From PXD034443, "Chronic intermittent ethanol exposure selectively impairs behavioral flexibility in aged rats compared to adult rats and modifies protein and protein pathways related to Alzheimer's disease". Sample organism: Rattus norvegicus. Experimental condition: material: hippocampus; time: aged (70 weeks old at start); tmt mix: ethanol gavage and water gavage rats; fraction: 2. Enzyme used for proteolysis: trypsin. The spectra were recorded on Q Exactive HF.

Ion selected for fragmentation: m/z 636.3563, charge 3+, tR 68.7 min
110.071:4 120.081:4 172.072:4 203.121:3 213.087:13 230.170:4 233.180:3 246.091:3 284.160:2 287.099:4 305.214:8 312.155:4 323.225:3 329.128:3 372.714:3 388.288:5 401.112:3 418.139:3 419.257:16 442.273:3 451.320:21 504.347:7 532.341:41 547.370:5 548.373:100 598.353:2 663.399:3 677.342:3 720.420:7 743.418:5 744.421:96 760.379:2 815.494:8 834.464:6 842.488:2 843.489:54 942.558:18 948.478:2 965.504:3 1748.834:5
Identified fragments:
451.320  y1
548.373  y2
663.399  y3
720.420  y4
834.464  y5
965.504  y6
419.257  b1
532.341  b2
744.421  b4
843.489  b5
942.558  b6
948.478  y6-NH3
504.347  a2
815.494  a5
172.072  internal NG
213.087  internal PD
246.091  internal MN
287.099  internal NGD
312.155  internal PDV
418.139  internal MNGD
305.214  whole tag
Leading candidate: (tmtpro)-NLPDVVMNGDPK(tmtpro) [99%]
PTMs: a TMTpro tag on the N-terminus and a TMTpro tag on K12; Chemical formula: C71[13C]14H141N17[15N]4O25S; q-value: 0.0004; Protein's organism: Rattus norvegicus